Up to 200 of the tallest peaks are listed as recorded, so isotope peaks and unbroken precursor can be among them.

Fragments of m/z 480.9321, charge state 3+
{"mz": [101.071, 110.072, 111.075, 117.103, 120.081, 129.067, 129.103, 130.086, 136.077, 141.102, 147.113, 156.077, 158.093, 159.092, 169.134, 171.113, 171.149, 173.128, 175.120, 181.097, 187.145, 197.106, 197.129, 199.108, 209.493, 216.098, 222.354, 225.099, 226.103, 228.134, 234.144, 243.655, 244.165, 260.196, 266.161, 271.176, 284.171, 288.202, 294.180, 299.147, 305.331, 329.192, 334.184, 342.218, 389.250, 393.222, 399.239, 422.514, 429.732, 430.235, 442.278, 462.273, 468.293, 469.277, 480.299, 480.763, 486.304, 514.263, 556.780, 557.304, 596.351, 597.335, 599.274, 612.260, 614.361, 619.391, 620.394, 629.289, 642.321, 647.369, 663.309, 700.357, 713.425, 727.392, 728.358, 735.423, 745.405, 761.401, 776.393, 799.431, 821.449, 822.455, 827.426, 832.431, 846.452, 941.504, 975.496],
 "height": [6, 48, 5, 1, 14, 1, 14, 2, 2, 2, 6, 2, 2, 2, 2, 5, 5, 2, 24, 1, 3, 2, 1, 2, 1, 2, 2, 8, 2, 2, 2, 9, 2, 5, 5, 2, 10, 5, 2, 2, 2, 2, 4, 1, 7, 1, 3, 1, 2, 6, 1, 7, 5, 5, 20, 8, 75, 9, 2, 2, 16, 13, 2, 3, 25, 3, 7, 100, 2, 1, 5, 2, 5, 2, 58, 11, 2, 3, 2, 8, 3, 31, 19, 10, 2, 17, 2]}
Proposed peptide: RIEDDVVQPTIR
Confidence: 99%
Mods: none
Chemical formula: C61H105N19O21
Share of listed intensity explained: 56%
Backbone bonds with an ion: 9 of 11
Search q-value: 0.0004
Source protein: ATP-grasp domain-containing protein (BJF96_g4621, A0A2J8EQ78)
Position in protein: 251-262
Species: Verticillium dahliae
Measured neutral mass: 1439.774 Da
Residues the ladder does not order: R1-E3
Peak annotations: 175.120: y1 +R | 288.202: y2 +I | 389.250: y3 +T | 486.304: y4 +P | 243.655: y4^2+ | 614.361: y5 +Q | 713.425: y6 +V | 399.239: b3 +RIE | 514.263: b4 +D | 629.289: b5 +D | 728.358: b6 +V | 827.426: b7 +V | 158.093: y1-NH3 | 271.176: y2-NH3 | 468.293: y4-H2O | 469.277: y4-NH3 | 596.351: y5-H2O | 597.335: y5-NH3 | 612.260: b5-NH3 | 799.431: a7 | 171.113: int. PT-CO | 181.097: int. PT-H2O | 199.108: int. PT | 228.134: int. VQ | 101.071: Q immonium

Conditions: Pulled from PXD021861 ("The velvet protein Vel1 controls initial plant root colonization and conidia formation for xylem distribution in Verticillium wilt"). Species sampled: Verticillium dahliae JR2. Recorded for this sample: strain: JR2; material: mycelium; medium: potato dextrose medium; time: 72 h growth; extract: GFP-Trap affinity pull-down. Proteins were cut into peptides with trypsin. Measurements were performed with Q Exactive HF as the instrument. Fragment m/z values are singly charged equivalents where a charge could be assigned, and as recorded otherwise.